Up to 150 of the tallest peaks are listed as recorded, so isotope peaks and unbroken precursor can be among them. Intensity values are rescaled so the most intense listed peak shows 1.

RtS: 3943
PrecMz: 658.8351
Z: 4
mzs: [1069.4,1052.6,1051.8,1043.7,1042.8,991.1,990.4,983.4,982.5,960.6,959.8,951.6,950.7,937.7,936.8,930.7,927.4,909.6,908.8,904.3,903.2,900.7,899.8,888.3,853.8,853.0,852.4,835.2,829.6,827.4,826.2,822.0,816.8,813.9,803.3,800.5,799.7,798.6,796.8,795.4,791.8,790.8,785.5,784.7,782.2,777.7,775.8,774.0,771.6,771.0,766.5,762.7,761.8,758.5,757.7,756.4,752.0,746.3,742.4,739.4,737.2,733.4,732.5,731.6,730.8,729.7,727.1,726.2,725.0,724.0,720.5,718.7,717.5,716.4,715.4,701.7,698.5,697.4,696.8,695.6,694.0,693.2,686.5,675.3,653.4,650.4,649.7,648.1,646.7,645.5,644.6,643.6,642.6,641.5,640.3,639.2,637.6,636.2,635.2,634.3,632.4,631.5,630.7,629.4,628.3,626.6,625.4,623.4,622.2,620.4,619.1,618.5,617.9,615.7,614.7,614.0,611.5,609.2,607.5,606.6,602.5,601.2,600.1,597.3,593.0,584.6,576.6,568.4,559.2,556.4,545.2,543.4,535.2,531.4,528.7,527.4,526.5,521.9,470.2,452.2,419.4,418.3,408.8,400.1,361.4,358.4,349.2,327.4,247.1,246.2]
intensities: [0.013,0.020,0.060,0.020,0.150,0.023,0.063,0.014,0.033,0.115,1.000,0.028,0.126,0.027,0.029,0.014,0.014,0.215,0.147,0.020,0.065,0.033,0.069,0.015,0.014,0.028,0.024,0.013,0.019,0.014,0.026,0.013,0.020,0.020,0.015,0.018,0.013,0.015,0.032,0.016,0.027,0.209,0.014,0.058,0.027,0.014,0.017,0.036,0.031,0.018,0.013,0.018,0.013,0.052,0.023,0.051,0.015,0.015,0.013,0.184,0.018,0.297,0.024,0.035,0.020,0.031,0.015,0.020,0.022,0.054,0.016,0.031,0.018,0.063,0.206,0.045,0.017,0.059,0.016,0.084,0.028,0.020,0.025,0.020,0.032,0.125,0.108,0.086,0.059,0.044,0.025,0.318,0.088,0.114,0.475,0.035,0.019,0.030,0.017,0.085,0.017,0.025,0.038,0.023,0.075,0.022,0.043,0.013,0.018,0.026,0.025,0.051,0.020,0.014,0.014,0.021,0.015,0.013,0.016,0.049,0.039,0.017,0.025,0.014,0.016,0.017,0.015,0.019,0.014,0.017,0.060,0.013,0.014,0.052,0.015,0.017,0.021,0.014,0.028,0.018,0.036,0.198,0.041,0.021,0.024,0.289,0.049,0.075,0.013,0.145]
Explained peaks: 246.2 -> y2; 361.4 -> y3; 418.3 -> y4; 531.4 -> y5; 618.5 -> y6; 715.4 -> y7; 358.4 -> y7++; 643.6 -> b5; 756.4 -> b6; 982.5 -> b8; 908.8 -> b15++; 959.8 -> b16++; 640.3 -> b16+++; 950.7 -> b16-H2O++; 1042.8 -> b18-H2O++; 739.4 -> b6-NH3 or b19+++; 419.4 -> y4 isotope; 644.6 -> b5 isotope; 716.4 -> y7 isotope; 983.4 -> b8 isotope
Suggested sequence: FNDEHIPESPFKVYITPSIGDAR
Chance of being right: 0.99
Modifications: none | Chemical formula: C120H178N30O37 | Error: +5.5 ppm | Intensity explained: 44% | Bond coverage: 10 of 22 | Measured neutral mass: 2631.311 Da

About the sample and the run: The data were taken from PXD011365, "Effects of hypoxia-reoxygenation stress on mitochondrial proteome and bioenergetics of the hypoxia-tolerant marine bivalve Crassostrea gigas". Origin (species): Magallana gigas. Sample conditions: material: gill mitochondria. The peptides result from digestion with trypsin. Fragmentation | CID. Fragments were measured at unit resolution, so match them within 0.5 m/z.